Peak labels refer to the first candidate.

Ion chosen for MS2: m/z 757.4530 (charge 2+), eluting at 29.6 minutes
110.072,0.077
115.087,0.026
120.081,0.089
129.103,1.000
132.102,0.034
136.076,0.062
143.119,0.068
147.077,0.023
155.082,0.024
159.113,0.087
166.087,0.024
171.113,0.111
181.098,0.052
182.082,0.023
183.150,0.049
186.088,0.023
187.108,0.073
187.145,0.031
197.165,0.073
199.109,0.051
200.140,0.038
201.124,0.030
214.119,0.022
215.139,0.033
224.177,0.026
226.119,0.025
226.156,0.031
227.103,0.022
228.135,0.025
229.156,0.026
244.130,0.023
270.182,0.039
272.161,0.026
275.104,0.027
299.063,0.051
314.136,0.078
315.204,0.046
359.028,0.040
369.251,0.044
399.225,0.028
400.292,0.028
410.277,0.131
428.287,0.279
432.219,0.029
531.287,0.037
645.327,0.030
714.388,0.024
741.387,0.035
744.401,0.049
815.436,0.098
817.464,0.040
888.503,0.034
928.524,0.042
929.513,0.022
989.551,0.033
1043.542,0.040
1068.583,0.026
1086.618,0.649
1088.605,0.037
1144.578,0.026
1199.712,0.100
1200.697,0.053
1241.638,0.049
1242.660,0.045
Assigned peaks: {"y1+": 132.10, "y10+": 1086.62, "y11+": 1199.71, "b2+": 187.11, "b3+": 315.20, "b4+": 428.29, "y2-H2O+": 215.14, "b4-H2O+": 410.28, "a2+": 159.11, "a4+": 400.29}
ID: SVKLPTASEVIRTL (confident, 99%)
Mods: none
Elemental formula: C67H120N18O21
Precursor mass error: +2.6 ppm
Matched intensity: 32%
Bond coverage: 4 of 13
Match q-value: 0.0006
Observed mass: 1512.891 Da

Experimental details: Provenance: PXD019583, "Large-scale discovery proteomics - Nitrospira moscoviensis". The sample originates from Nitrospira moscoviensis. The sample: strain: M-1; genome: NZ_CP011801.1; material: cells; medium: NOB mineral salts medium with nitrite; setting: membrane bioreactor, steady state; extract: membrane protein fraction (DDM solubilised). Proteins were digested with chymotrypsin. The mass spectrometer used for acquisition was Q Exactive.